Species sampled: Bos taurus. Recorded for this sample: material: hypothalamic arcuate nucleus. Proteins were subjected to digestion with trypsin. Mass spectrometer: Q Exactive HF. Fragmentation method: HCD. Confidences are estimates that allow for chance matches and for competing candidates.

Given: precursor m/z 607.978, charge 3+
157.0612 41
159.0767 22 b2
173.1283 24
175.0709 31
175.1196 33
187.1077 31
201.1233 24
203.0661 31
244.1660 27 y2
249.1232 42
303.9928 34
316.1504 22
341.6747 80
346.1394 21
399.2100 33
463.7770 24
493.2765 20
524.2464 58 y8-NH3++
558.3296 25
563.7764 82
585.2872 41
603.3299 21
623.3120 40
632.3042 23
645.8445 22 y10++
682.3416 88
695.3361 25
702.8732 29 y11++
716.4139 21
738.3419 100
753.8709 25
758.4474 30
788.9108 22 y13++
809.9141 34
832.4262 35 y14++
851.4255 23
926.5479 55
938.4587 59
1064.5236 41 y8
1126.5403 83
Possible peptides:
1. ASSTANLIFEDC(+57.02)RIPK (good, 90%)
Mods: carbamidomethylation on C12; Elemental formula: C78H128N22O26S; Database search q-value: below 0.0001; Organism: Bos taurus; Residues the ladder does not order: A1-S2, T4-A5, F9-I14, P15-K16
Looks chimeric with: EFSIDVGYER, 2+, precursor 607.79. Ions: 175.1196 = y1, 623.3120 = y5, 738.3419 = y6, 851.4255 = y7, 938.4587 = y8